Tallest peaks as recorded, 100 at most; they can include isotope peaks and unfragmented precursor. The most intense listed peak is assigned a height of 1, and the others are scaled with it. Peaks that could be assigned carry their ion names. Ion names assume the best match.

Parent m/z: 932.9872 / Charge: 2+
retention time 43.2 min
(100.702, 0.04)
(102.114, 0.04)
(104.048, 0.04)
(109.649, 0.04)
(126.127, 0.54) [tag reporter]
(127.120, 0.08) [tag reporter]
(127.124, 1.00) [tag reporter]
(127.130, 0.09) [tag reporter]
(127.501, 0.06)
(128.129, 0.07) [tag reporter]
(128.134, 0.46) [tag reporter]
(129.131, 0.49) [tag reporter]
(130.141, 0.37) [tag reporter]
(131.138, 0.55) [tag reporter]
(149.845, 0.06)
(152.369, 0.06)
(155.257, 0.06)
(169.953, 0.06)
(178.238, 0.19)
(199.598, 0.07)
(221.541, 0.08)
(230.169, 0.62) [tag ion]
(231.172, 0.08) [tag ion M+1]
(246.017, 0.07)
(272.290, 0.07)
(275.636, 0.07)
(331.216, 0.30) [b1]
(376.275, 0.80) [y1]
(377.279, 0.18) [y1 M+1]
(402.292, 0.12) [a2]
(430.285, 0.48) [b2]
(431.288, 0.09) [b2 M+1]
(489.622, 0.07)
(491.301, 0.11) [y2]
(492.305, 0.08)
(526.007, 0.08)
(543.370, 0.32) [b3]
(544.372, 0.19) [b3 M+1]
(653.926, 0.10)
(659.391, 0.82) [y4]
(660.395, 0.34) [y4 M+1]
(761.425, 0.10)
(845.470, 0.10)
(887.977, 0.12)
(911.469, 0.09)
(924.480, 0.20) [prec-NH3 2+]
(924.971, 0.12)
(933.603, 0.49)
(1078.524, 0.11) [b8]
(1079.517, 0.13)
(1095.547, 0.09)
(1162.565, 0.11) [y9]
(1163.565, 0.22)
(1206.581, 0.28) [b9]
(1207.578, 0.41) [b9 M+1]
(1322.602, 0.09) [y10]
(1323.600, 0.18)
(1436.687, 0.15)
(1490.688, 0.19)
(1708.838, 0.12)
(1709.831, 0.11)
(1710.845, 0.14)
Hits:
  [TMT6plex]-TVLC[Carbamidomethyl]GTC[Carbamidomethyl]GQPADK[TMT6plex] - 0.99
Chemical formula: C72[13C]8H135N19[15N]2O25S2
Mass error: +0.5 ppm
Share of listed intensity explained: 72%
Bonds covered: 8 of 12
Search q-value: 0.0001
Protein match: Lamin A/C (LMNA, A0ABI7X8J7)
Residues: 555-567
Protein's organism: Felis catus

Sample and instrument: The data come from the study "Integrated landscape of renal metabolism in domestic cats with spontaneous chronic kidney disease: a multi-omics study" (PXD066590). Derived from Felis catus. Sample conditions: material: kidney cortex. Protein digestion was performed with trypsin. Instrument for these spectra: Orbitrap Fusion Lumos.